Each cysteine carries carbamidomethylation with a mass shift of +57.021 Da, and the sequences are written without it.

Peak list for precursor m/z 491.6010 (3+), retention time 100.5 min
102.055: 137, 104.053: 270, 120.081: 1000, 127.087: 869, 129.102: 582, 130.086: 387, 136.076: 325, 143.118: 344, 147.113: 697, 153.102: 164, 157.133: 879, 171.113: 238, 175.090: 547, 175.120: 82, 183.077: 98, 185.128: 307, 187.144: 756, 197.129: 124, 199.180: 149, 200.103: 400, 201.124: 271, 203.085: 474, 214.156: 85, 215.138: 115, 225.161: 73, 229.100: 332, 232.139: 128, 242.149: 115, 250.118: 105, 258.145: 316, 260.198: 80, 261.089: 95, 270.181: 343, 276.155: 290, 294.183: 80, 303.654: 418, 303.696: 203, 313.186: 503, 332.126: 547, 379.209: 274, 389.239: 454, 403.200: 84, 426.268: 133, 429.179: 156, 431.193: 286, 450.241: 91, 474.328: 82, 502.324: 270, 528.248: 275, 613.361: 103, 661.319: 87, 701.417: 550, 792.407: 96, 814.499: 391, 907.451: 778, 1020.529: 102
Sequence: AMEVPMIAQIIEK (very strong, 99%)
Modifications: none
Elemental formula: C65H113N15O19S2
Error: +2.2 ppm
Backbone bonds with an ion: 10 of 12
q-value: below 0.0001
Protein match: Phosphoglucosamine mutase (glmM, Q8DTC6)
Location: 386-398
Precursor neutral mass: 1471.781 Da
Residues the ladder does not order: A1-M2, A8-Q9
Peak identities: 102.055 immonium E, 104.053 immonium M, 129.102 y1-H2O, 130.086 y1-NH3, 147.113 y1, 175.090 a2, 203.085 b2, 258.145 y2-H2O, 276.155 y2, 313.186 internal IAQ, 332.126 b3, 389.239 y3, 403.200 a4, 426.268 internal IAQI, 431.193 b4, 502.324 y4, 528.248 b5, 701.417 y6, 814.499 y7

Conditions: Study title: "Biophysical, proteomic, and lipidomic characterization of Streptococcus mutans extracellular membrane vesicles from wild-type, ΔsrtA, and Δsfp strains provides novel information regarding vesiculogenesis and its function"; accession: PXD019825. Source species: Streptococcus mutans serotype C. Conditions of this sample: material: cytoplasmic membrane; medium: Terleckyj defined medium; genotype: wild type. Digestion of the proteins employed trypsin. The instrument in this experiment was Q Exactive HF.